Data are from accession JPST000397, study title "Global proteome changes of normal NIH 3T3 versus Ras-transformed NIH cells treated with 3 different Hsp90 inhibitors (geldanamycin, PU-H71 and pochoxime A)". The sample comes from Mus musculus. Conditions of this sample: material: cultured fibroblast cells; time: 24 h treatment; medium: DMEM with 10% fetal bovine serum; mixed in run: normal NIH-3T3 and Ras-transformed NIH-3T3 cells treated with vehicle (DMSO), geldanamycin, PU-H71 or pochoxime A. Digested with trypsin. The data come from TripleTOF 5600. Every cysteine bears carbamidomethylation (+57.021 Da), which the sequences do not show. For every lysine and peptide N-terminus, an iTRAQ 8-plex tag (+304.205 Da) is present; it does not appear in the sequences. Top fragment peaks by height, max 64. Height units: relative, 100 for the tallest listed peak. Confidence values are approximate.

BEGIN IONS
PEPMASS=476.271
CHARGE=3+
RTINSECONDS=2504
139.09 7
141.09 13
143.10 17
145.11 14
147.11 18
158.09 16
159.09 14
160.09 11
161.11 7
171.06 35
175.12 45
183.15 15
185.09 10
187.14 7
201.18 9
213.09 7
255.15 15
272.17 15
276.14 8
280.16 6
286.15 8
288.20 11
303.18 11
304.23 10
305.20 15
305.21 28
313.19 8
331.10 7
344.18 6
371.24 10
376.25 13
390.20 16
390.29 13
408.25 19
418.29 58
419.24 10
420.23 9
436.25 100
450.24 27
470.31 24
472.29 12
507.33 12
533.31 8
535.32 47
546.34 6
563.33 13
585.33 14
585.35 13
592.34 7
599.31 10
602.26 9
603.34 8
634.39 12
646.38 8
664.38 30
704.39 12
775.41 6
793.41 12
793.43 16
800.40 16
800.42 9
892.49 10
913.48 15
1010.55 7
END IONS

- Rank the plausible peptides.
  MVVETLFQR (99%)

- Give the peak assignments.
  158.09 y1-NH3, 175.12 y1, 286.15 y2-NH3, 303.18 y2, 344.18 int ETL, 408.25 a1, 436.25 b1, 450.24 y3, 507.33 a2, 535.32 b2, 563.33 y4, 634.39 b3, 664.38 y5, 775.41 y6-H2O, 793.41 y6, 892.49 y7

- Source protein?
  Nuclear pore complex protein Nup107 (Nup107, Q8BH74), residues 252 to 260.

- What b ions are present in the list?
  b1, b2 and b3.

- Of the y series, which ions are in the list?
  y1, y2, y3, y4, y5, y6 and y7.